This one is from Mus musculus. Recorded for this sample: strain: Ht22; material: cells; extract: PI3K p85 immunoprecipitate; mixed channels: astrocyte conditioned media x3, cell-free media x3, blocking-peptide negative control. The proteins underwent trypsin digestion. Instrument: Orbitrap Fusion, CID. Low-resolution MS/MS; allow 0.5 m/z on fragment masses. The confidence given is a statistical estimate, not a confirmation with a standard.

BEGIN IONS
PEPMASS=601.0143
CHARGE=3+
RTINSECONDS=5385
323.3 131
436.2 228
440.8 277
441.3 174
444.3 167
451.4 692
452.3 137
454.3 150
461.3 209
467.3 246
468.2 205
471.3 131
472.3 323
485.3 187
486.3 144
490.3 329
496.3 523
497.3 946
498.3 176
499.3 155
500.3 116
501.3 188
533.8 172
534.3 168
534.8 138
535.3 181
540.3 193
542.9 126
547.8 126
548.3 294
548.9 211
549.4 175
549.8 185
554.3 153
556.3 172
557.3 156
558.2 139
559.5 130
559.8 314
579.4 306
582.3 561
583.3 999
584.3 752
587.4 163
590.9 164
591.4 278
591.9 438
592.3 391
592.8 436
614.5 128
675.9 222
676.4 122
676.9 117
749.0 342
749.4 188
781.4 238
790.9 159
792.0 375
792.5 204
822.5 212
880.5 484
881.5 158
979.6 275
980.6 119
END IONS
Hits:
1) (+304.21)-VDYVVVDQQK(+304.21)	90%
Mods: an iTRAQ 8-plex tag on the N-terminus and an iTRAQ 8-plex tag on K10 | Chemical formula: C67[13C]14H133N19[15N]2O24 | Precursor mass error: -1.8 ppm | Intensity explained: 24% | Bonds covered: 6 of 9 | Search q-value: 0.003 | Neutral mass: 1800.021 Da | Order not fixed by the main ion series: V1-V4
Peak annotations:
* 451.4 = y1
* 579.4 = y2
* 822.5 = y4
* 461.3 = y5^2
* 781.4 = b4
* 880.5 = b5
* 440.8 = b5^2
* 979.6 = b6
* 490.3 = b6^2
* 547.8 = b7^2
* 675.9 = b9^2
* 501.3 = b2-H2O
* 452.3 = y1+i
* 881.5 = b5+i
* 980.6 = b6+i